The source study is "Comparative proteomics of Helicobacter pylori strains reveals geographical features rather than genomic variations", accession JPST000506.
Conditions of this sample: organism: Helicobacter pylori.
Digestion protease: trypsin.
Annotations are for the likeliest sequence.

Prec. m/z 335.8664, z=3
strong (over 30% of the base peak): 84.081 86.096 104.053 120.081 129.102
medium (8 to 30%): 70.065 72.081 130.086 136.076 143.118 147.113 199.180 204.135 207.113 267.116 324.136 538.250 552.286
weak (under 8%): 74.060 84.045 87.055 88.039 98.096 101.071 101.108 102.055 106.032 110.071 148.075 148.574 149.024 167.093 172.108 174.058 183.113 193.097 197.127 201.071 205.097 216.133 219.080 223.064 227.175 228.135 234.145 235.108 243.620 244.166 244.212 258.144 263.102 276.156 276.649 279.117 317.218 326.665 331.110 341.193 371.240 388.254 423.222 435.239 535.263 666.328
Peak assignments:
y1 +K: 147.113
y1++: 74.060
y2 +H[Carbamidomethyl]: 341.193
y4 +PN: 552.286
y4++: 276.649
y5 +N: 666.328
b2 +LL: 227.175
y1-H2O: 129.102
y1-NH3: 130.086
y4-NH3: 535.263
a2: 199.180
imm P: 70.065
imm K-NH3: 84.081
imm L/I: 86.096
imm N: 87.055
imm K: 101.108
imm H: 110.071
Interpretation: LLINPNH[Carbamidomethyl]K
Posterior probability: 90%
Molecular formula: C45H76N14O12
Calculated monoisotopic mass: 1004.5767 Da
Precursor mass error: +0.7 ppm
Intensity explained: 47%
Source protein: Methyl-accepting chemotaxis protein (TlpA) (A0A6F8EBP9)
Taxon: Helicobacter pylori
Residues the ladder does not order: P5-N6